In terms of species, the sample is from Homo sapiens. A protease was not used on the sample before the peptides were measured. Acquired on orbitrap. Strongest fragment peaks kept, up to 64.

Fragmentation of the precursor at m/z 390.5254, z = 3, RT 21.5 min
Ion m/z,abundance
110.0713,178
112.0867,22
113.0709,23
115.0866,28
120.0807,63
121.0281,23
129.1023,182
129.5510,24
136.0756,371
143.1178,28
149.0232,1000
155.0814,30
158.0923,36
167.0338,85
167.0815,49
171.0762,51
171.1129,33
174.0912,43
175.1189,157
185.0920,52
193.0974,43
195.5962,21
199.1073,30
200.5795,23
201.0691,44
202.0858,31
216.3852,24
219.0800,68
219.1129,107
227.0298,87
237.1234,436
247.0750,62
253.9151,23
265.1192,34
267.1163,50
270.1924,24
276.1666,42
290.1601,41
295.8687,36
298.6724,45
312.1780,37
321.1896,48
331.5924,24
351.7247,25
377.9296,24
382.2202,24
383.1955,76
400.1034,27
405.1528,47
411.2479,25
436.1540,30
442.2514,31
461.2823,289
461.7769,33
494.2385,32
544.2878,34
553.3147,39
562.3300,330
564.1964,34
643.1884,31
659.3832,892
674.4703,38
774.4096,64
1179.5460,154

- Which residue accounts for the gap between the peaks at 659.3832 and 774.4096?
  That is a gap of 115.0264, so it matches aspartate (D) (residue mass 115.0269).

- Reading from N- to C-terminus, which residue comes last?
  Arginine (R)

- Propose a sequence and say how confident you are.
  1. TYMDPTGKTR	0.99

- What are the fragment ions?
  659.3832 y6+, 237.1234 a2+, 136.0756 Imm-Y, 562.3300 y5+, 461.2823 y4+, 175.1189 y1+, 219.0800 internal-MD-CO, 774.4096 y7+, 247.0750 internal-MD, 321.1896 y6-H2O++, 276.1666 y2+, 158.0923 y1-NH3+, 265.1192 b2+, 171.1129 internal-PT-CO, 199.1073 internal-PT, 112.0867 Imm-R-NH3

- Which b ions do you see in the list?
  b2.

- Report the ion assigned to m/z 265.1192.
  Peak m/z 265.1192 -> b2+: the first 2 residues (TY), charge 1+.

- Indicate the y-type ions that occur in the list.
  y1, y2, y4, y5, y6 and y7.

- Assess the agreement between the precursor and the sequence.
  m/z calculated: 390.5255. Resulting error: -0.2 ppm.